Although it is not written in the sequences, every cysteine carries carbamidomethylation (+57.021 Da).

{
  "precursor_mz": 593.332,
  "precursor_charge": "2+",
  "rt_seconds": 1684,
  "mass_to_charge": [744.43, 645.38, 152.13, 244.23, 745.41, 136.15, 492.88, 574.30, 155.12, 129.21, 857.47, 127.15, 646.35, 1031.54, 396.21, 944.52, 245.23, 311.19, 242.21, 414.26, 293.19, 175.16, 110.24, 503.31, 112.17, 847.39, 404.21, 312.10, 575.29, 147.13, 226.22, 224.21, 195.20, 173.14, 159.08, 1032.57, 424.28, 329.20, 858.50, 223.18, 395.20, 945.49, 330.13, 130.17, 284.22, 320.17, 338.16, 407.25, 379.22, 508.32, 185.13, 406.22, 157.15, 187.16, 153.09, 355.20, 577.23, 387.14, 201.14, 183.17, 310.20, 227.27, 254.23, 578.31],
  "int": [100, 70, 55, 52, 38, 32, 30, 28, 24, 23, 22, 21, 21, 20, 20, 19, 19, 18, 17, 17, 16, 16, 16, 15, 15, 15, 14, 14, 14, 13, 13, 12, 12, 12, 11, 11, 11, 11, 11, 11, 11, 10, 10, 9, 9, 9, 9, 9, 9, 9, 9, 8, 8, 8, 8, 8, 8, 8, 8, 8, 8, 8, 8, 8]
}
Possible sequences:
1. GPSSIVAAVGTAR, probability 0.99
Modifications: none | Explained intensity: 48% | Backbone bonds with an ion: 9 of 12 | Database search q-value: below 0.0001 | From protein: Putative oxidoreductase YgfK (ygfK, Q8XD75) | Location: 829-841
Labelled peaks: 127.15: a2 | 155.12: b2 | 157.15: y1-H2O | 175.16: y1 | 242.21: b3 | 311.19: b4-H2O | 329.20: b4 or y3-H2O | 404.21: y4 | 414.26: a5 | 424.28: b5-H2O | 503.31: y5 | 574.30: y6 | 575.29: y6+i | 645.38: y7 | 646.35: y7+i | 744.43: y8 | 745.41: y8+i | 857.47: y9 | 858.50: y9+i | 944.52: y10 | 945.49: y10+i | 1031.54: y11 | 1032.57: y11+i

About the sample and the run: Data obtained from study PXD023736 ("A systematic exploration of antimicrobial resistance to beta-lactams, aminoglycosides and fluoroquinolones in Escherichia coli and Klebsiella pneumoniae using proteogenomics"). The biological source of the sample is Escherichia coli. Clinical Escherichia coli and Klebsiella pneumoniae isolates were profiled by whole genome sequencing, broth microdilution susceptibility testing and shotgun proteomics to see which antimicrobial resistance proteins can be detected by LC-MS/MS and explain resistance to beta-lactams, aminoglycosides and fluoroquinolones. Protein abundances, including porins, were compared between resistant and susceptible isolates. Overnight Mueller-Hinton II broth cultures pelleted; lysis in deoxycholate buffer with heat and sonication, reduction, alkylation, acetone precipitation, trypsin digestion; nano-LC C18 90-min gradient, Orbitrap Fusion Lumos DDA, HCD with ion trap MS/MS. Sample conditions: material: cell pellet; medium: Mueller-Hinton II broth; time: overnight culture. Proteins were proteolysed with trypsin. Instrument used: Orbitrap Fusion Lumos. Fragmentation used: HCD. Low-resolution MS/MS; allow 0.5 m/z on fragment masses.